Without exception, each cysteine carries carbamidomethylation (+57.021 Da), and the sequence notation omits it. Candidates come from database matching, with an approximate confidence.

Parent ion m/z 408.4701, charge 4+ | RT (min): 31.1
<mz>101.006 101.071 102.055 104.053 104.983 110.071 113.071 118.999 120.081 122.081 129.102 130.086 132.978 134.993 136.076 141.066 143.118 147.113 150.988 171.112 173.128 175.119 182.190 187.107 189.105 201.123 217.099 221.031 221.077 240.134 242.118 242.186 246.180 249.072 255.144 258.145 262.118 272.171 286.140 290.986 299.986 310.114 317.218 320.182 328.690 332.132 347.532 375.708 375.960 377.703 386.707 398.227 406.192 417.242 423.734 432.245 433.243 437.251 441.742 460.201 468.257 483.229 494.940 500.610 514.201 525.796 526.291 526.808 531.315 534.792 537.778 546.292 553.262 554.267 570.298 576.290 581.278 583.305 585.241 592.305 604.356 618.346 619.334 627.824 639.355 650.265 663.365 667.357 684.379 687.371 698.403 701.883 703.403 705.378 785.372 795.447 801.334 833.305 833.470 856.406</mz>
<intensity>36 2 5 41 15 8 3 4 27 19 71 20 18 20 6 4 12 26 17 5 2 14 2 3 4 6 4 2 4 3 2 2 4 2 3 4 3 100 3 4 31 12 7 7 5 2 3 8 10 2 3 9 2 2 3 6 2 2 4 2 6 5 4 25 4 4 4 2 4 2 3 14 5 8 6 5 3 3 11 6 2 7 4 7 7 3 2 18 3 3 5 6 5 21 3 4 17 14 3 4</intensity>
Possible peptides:
* MPGGRDALKSSVDAVK: 99%
Mods: none
Calculated monoisotopic mass: 1629.8508 Da
Bonds covered: 10 of 15
Species: Homo sapiens
Measured neutral mass: 1629.851 Da
Residues the ladder does not order: G3-L8
What each peak is:
mz,ion
147.11,y1 +K
246.18,y2 +V
317.22,y3 +A
432.25,y4 +D
531.32,y5 +V
618.35,y6 +S
705.38,y7 +S
833.47,y8 +K
417.24,y8(2+)
701.88,y14(2+)
468.26,y14(3+)
500.61,y15(3+) +P
375.71,y15(4+)
129.10,y1-H2O
130.09,y1-NH3
687.37,y7-H2O
104.05,immonium M
375.96,y15(4+)+i

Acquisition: Species sampled: Homo sapiens. The sample: run type: fraction series; material: ureter tissue; clinical group: healthy; extract: whole tissue protein extract, OFFGel isoelectric focusing prefractionation, tryptic digest; method: Q Exactive, 120 min reversed-phase gradient, DDA; fraction: OFFGel fraction 5. Digestion was done with trypsin. Fragmentation: HCD.